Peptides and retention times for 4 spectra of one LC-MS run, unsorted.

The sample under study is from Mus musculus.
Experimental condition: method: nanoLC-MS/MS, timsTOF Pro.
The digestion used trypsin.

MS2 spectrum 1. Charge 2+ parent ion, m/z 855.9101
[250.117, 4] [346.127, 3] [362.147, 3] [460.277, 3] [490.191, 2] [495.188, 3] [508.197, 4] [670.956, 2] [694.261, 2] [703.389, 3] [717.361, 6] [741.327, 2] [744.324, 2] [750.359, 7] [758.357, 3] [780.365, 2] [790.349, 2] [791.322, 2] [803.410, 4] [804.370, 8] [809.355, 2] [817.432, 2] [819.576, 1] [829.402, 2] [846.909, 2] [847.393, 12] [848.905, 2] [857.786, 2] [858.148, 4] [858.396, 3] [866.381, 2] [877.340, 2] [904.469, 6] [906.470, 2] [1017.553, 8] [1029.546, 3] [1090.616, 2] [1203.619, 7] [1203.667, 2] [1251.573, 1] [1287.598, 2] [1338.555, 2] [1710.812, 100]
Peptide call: NYTEDAISNDKEAIK [0.99]
Fragment matches: 460.28: y4 | 703.39: y6 | 817.43: y7 | 904.47: y8 | 1017.55: y9 | 1203.62: y11 | 717.36: y13^2 | 508.20: b4 | 694.26: b6 | 1251.57: b11 | 490.19: b4-H2O | 877.34: b8-NH3 | 250.12: a2 | 846.91: p-H2O^2 | 847.39: p-NH3^2 | 1710.81: p
Eluted at 6.5 min

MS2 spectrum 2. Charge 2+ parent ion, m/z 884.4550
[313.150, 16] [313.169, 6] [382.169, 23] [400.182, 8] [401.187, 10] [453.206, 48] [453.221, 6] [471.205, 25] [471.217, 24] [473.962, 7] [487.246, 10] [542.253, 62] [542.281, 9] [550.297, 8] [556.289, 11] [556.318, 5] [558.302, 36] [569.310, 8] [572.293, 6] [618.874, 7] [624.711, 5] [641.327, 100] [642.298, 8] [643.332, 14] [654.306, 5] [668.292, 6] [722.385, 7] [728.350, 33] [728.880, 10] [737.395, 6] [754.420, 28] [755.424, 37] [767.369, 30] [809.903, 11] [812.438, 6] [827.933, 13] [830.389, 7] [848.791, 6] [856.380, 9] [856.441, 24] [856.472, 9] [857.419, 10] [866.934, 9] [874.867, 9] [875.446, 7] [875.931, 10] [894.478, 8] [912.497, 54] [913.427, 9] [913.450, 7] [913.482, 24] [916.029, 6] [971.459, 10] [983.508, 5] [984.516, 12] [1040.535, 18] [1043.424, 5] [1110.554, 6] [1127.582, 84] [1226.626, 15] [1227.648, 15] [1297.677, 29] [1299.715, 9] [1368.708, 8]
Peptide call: (ac)-AAAGSAAVSGAGTPVAGPTGR [0.99]
Fragment matches: 558.30: y6 | 754.42: y8 | 912.50: y10 | 983.51: y11 | 1040.54: y12 | 1127.58: y13 | 1226.63: y14 | 1297.68: y15 | 1368.71: y16 | 827.93: y20^2 | 313.15: b4 | 400.18: b5 | 471.22: b6 | 542.25: b7 | 641.33: b8 | 728.35: b9 | 913.43: b12 | 737.40: y8-NH3 | 894.48: y10-H2O | 1110.55: y13-NH3 | 382.17: b5-H2O | 453.21: b6-H2O | 767.37: b10-H2O | 875.45: p-H2O^2 | 875.93: p-NH3^2
Eluted at 8.8 min

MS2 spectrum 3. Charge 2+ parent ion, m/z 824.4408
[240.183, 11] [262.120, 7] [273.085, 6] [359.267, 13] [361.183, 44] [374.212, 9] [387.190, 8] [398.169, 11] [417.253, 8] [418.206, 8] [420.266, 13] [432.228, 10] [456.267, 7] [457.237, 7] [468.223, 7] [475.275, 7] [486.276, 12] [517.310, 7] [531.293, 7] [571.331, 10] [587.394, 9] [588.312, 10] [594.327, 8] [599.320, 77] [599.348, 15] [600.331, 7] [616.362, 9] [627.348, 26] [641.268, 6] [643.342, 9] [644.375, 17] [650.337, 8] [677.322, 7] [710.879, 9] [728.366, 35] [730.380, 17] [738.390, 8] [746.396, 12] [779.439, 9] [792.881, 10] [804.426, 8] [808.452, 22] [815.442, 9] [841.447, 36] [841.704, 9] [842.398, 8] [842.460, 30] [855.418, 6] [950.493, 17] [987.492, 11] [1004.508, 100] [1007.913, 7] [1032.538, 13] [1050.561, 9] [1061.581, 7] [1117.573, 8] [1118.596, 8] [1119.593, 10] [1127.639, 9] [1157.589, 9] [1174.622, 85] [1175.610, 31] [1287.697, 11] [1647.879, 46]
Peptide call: VNFLGLYLEPQQAR [0.99]
Fragment matches: 374.21: y3 | 599.32: y5 | 728.37: y6 | 841.45: y7 | 1004.51: y8 | 1117.57: y9 | 1174.62: y10 | 1287.70: y11 | 361.18: b3 | 531.29: b5 | 644.38: b6 | 987.49: y8-NH3 | 1157.59: y10-NH3 | 457.24: b4-NH3 | 627.35: b6-NH3 | 1032.54: b9-NH3 | 815.44: p-H2O^2 | 1647.88: p
Eluted at 16.4 min

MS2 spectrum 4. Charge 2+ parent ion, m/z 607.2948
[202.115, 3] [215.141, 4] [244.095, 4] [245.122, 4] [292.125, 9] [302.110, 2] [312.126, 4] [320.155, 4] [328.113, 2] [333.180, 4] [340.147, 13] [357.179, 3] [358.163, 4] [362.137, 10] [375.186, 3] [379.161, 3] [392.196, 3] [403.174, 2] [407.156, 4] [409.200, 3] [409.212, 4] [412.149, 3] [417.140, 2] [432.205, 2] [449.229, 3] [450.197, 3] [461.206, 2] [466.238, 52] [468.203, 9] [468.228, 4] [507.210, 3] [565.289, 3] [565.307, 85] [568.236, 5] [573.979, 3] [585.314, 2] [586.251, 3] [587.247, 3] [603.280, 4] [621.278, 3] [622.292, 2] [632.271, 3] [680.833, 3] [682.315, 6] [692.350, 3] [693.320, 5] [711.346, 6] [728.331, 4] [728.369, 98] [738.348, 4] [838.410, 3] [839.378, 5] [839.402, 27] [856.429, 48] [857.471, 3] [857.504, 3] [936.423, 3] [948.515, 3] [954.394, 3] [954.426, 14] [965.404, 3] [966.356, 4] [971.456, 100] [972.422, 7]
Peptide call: EIDQYVGFSR [0.99]
Fragment matches: 409.21: y3 | 466.24: y4 | 565.31: y5 | 728.37: y6 | 856.43: y7 | 971.46: y8 | 358.16: b3 | 245.12: y2-NH3 | 392.20: y3-NH3 | 711.35: y6-NH3 | 838.41: y7-H2O | 839.40: y7-NH3 | 954.43: y8-NH3 | 340.15: b3-H2O | 468.20: b4-H2O | 215.14: a2 | 407.16: int(DQY)
Eluted at 9.5 min